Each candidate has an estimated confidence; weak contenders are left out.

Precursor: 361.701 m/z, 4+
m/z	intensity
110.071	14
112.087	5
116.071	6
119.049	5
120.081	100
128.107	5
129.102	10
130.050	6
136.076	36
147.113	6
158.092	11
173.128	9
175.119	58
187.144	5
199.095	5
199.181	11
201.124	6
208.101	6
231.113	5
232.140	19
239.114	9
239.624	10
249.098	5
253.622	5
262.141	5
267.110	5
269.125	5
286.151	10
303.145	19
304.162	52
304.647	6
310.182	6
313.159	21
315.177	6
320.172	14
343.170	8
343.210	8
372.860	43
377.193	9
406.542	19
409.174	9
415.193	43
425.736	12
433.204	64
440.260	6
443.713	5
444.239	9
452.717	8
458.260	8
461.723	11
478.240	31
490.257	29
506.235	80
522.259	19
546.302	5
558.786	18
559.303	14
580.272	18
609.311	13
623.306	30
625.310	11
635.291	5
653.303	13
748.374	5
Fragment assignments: 175.119 = y_1 +R, 232.140 = y_2 +G, 425.736 = y_7^2, 490.257 = y_8^2 +E, 558.786 = y_9^2 +H, 372.860 = y_9^3, 609.311 = y_10^2 +T, 406.542 = y_10^3, 444.239 = y_11^3 +I, 158.092 = y_1-17, 199.181 = a_2, 110.071 = imm H, 112.087 = imm R-17
Proposed peptide: LITHEHIRPDGR, probability 99%
Modifications: none
Matched intensity: 25%
Protein: Polyribonucleotide nucleotidyltransferase (pnp, A0A857DHG3)
Looks chimeric with: YRGEFEER, 3+, precursor 362.51. Ions: 304.162 = y_2, 320.172 = b_2, 377.193 = b_3, 433.204 = y_3, 506.235 = b_4, 580.272 = y_4, 653.303 = b_5

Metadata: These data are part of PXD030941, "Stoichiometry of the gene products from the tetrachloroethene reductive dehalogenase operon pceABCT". Sample organism: Dehalobacter restrictus. The peptides result from digestion with trypsin. Fragmentation was carried out by HCD, with Orbitrap Exploris 480 as the instrument.